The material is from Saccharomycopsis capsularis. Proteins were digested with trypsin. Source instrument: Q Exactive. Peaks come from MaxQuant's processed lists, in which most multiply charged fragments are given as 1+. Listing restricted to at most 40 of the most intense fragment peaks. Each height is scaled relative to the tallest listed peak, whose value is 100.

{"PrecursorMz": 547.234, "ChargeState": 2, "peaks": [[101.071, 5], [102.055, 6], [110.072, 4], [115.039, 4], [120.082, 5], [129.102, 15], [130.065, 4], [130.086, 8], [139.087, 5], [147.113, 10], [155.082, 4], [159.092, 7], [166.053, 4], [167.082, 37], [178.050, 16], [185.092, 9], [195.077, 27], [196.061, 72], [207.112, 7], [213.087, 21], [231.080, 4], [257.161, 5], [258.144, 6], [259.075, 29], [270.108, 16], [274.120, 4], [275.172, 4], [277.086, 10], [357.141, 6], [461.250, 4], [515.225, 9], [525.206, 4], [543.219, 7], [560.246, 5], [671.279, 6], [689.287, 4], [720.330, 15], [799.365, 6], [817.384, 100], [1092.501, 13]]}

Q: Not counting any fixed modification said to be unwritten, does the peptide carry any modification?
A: Yes, it carries oxidation on M2.

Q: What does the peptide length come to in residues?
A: It has 9 residues.

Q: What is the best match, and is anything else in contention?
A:
- EM(+15.99)PGDSWQK (very strong)

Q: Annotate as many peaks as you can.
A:
y1	147.113
y2	275.172
y3	461.250
y6	720.330
y7	817.384
b2	277.086
y1-H2O	129.102
y1-NH3	130.086
y2-H2O	257.161
y2-NH3	258.144
b2-CH4SO	213.087
b2-H2O	259.075
a1	102.055
internal-PGD	270.108
internal-PGDS	357.141
internal-PGDSW	543.219
internal-PGDSWQ	671.279
Imm-Q	101.071
Imm-W	159.092

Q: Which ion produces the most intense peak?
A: The peak at m/z 817.384 is y7: the last 7 residues (PGDSWQK), charge 1+.

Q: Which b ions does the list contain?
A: b2.

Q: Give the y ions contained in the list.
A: y1, y2, y3, y6 and y7.

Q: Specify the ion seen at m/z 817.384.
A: Identity of m/z 817.384: y7 - the last 7 residues (PGDSWQK), charge 1+.